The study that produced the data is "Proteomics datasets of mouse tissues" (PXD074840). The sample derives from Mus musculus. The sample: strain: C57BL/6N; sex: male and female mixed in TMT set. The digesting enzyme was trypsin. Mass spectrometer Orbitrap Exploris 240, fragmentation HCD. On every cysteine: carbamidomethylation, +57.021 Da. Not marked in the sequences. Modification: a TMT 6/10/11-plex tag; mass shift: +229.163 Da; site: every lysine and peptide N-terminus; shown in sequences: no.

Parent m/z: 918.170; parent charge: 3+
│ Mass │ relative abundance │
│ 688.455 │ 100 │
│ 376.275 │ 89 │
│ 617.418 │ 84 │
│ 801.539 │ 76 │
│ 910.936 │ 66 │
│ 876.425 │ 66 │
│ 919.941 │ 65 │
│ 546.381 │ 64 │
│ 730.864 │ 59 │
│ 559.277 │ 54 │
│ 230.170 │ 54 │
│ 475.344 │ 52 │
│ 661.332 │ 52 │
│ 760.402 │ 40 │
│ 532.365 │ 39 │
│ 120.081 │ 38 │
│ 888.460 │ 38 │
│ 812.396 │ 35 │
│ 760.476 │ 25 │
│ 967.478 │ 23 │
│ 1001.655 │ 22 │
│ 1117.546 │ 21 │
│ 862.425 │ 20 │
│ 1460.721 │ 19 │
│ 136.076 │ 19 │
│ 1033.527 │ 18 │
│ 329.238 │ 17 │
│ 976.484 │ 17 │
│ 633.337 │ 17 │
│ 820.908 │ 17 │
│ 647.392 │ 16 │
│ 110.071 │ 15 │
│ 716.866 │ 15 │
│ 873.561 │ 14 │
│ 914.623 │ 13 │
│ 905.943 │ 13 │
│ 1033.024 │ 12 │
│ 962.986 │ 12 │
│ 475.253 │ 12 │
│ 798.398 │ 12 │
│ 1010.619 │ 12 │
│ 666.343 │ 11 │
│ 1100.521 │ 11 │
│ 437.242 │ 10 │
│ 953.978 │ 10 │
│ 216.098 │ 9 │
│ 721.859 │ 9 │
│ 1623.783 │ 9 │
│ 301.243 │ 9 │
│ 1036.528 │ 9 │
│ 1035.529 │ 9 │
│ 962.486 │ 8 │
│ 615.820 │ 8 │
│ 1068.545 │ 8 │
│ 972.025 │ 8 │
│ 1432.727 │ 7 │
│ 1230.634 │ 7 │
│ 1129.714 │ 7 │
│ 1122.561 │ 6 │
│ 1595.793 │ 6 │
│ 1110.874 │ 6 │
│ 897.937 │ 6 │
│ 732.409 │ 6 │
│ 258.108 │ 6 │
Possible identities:
- VWSRDEDITEYQSILAAAVK (confidence 0.99)
Modified residues: only the fixed ones
Monoisotopic mass: 2751.4849 Da
Intensity explained: 71%
Bond coverage: 15 of 19
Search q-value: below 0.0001
Source protein: Glutathione S-transferase kappa 1 (Gstk1, Q9DCM2)
Protein positions: 125-144
Organism: Mus musculus
Peak annotations:
m/z 136.076: imm. Y
m/z 216.098: internal-QS
m/z 230.170: cleaved tag
m/z 301.243: a1
m/z 329.238: b1
m/z 376.275: y1
m/z 437.242: b5^2
m/z 475.344: y2
m/z 546.381: y3
m/z 559.277: b7^2
m/z 615.820: b8^2
m/z 617.418: y4
m/z 666.343: b9^2
m/z 688.455: y5
m/z 721.859: b10-H2O^2
m/z 730.864: b10^2
m/z 801.539: y6
m/z 812.396: b11^2
m/z 876.425: b12^2
m/z 910.936: b13-H2O^2
m/z 914.623: y7
m/z 919.941: b13^2
m/z 967.478: b14-H2O^2
m/z 976.484: b14^2
m/z 1001.655: y8
m/z 1033.024: b15^2
m/z 1033.527: b15^2+i
m/z 1068.545: b16^2
m/z 1100.521: b7-NH3
m/z 1117.546: b7
m/z 1129.714: y9
m/z 1230.634: b8
m/z 1432.727: a10
m/z 1460.721: b10
m/z 1595.793: a11
m/z 1623.783: b11
Apparently also in the isolation window: GMGWVQFSSQEELQNALQQEHHIIDGVK, charge 4, m/z 917.47; its peaks: b3 475.253, y3 532.365, y4 647.392, b4 661.332, b5 760.402, y5 760.476, y6 873.561, b6 888.460, y7 1010.619, b7 1035.529, b8 1122.561